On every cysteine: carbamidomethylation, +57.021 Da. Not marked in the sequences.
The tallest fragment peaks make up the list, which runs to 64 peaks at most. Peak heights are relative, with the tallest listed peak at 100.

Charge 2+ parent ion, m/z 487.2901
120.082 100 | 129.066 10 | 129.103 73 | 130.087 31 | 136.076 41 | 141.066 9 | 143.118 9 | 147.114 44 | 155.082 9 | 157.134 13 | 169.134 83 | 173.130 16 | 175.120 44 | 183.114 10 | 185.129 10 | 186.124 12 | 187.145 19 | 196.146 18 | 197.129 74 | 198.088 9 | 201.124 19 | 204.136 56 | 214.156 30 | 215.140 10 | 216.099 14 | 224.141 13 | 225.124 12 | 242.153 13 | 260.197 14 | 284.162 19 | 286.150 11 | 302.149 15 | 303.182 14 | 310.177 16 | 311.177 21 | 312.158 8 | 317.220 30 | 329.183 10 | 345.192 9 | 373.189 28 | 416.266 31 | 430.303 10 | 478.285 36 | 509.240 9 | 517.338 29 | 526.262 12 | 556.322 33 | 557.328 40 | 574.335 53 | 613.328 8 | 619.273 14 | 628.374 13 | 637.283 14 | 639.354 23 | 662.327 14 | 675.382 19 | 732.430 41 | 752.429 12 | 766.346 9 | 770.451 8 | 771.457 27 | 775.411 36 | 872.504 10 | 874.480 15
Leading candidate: QLSQSLLGK
Estimated probability: 99%
Other possibilities: -
Mass error: +5.4 ppm
Backbone bonds with an ion: 7 of 8
Matched peaks:
m/z 147.11: y1
m/z 204.14: y2
m/z 317.22: y3
m/z 430.30: y4
m/z 517.34: y5
m/z 732.43: y7
m/z 242.15: b2
m/z 329.18: b3
m/z 770.45: b7
m/z 129.10: y1-H2O
m/z 130.09: y1-NH3
m/z 186.12: y2-H2O
m/z 628.37: y6-NH3
m/z 224.14: b2-H2O
m/z 225.12: b2-NH3
m/z 311.18: b3-H2O
m/z 312.16: b3-NH3
m/z 526.26: b5-H2O
m/z 639.35: b6-H2O
m/z 752.43: b7-H2O
m/z 214.16: a2
m/z 478.29: prec-H2O++

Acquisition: Organism: Arabidopsis thaliana. Conditions of this sample: strain: Col-0; genotype: wild type; material: seedlings (cotyledons); treatment: lincomycin; time: 6 days after sowing; extract: soluble protein fraction. Enzyme: trypsin. Instrument = Q Exactive.